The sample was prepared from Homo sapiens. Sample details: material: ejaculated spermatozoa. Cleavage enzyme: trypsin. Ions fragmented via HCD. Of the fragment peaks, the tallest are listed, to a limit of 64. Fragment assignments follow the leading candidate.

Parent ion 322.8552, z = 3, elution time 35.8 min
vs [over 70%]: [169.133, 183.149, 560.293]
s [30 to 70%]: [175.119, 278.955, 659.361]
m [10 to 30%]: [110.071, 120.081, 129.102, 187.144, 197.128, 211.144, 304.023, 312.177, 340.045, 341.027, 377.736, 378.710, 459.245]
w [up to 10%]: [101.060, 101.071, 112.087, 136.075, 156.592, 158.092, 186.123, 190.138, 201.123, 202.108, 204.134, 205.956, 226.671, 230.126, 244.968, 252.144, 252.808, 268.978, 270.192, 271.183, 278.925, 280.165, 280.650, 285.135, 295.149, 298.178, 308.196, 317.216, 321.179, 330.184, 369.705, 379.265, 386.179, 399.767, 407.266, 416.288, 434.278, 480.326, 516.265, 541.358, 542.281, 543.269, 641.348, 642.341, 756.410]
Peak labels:
m/z 183.149: a2
m/z 560.293: y4
m/z 169.133: int PV-CO
m/z 175.119: y1
m/z 659.361: y5
m/z 459.245: y3
m/z 120.081: imm(F)
m/z 378.710: y6++
m/z 211.144: b2
m/z 197.128: int PV
m/z 312.177: y2
m/z 110.071: imm(H)
m/z 298.178: int PVT
m/z 369.705: y6-H2O++
m/z 280.165: int PVT-H2O
m/z 156.592: y2++
m/z 158.092: y1-NH3
m/z 201.123: int VT
m/z 295.149: y2-NH3
m/z 756.410: y6
m/z 308.196: b3
m/z 543.269: y4-NH3
m/z 230.126: y3++
m/z 330.184: y5++
m/z 542.281: y4-H2O
m/z 112.087: imm(R-NH3)
m/z 280.650: y4++
m/z 252.808: y6+++
m/z 407.266: b4
m/z 641.348: y5-H2O
m/z 386.179: int TFH
m/z 285.135: int FH
m/z 321.179: y5-H2O++
Call: PLPVTFHR
Estimated confidence: 0.99
Also possible: -
Modifications: none | Formula: C46H71N13O10 | Theoretical neutral mass: 965.5447 Da | Source protein: Copper homeostasis protein cutC homolog (CUTC, Q9NTM9) | Position in protein: 139-146 | Observed mass: 965.544 Da | Residues whose order the peaks leave open: P1-L2